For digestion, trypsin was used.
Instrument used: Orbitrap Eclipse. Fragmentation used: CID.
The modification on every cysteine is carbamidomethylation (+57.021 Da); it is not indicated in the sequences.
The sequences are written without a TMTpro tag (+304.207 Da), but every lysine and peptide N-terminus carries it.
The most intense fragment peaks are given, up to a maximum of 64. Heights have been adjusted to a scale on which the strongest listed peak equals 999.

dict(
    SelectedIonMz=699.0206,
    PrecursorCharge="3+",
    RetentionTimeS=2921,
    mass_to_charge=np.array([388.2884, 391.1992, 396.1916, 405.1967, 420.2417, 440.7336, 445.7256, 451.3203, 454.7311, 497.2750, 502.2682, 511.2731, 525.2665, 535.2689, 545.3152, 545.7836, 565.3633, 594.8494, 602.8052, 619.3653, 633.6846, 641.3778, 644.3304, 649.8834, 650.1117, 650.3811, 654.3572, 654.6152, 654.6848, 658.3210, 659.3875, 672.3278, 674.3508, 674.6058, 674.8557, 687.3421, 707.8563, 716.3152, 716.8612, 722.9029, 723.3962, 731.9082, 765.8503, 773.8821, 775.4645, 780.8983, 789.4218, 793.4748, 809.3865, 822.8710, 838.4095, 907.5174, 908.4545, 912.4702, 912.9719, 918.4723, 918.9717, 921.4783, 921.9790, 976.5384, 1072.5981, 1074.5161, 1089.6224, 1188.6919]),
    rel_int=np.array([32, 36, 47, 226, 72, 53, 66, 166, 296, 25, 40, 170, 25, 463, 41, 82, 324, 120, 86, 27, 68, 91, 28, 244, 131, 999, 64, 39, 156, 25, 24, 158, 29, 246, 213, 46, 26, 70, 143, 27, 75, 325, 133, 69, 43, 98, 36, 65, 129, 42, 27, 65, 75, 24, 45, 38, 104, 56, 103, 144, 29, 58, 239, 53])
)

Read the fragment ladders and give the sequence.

Precursor m/z = 699.0206, charge = 3+, neutral mass = 2094.040 Da.

y series, C-terminal end first, starting from the mass of water plus a proton (19.018):
y1 451.3203: +432.3025 = K(+304.21)
y2 565.3633: +114.0430 = N
y4 793.4748: +228.1115 = perhaps D + L/I, or E + V, or M + P (order unknown)
y5 907.5174: +114.0426 = N
y6 1074.5161: +166.9987 = S(+79.97)
The gap from the last y ion to the whole peptide (MH+) is 1020.53, which corresponds to residues not identified by this step

b ladder, read from the N-terminal end, beginning with a proton (1.007):
b1 420.2417: +419.2344 = D with the terminal +304.21
b2 535.2689: +115.0272 = D
b3 672.3278: +137.0589 = H
b4 809.3865: +137.0587 = H
b5 908.4545: +99.0680 = V

The complement of y 1074.5161 lies 113.08 from b 908.4545: L/I

From these steps alone: DDHHVLS[+79.9663]N(228.1115 Da)NK. Leu and Ile weigh the same, so both are written L.

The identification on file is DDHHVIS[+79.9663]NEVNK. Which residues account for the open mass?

228.1115 Da is EV, whose residues add up to 228.111.
Total: 2094.039 Da calculated, 2094.040 Da from the precursor.

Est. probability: 99%
Ion assignments:
mz,ion
396.1916,b4-H2O++
405.1967,b4++
420.2417,b1+
445.7256,b5-H2O++
451.3203,y1+
454.7311,b5++
502.2682,b6-H2O++
511.2731,b6++
535.2689,b2+
545.3152,y7-H3PO4++
545.7836,b7-H3PO4++
565.3633,y2+
594.8494,y8-H3PO4++
602.8052,b8-H3PO4++
644.3304,a3+
672.3278,b3+
716.3152,b9++
716.8612,b10-H3PO4++
731.9082,y10-H3PO4++
765.8503,b10++
773.8821,b11-H3PO4++
775.4645,y4-H2O+
780.8983,y10++
789.4218,y11-H3PO4++
793.4748,y4+
809.3865,b4+
822.8710,b11++
838.4095,y11++
907.5174,y5+
908.4545,b5+
976.5384,y6-H3PO4+
1074.5161,y6+
1089.6224,y7-H3PO4+
1188.6919,y8-H3PO4+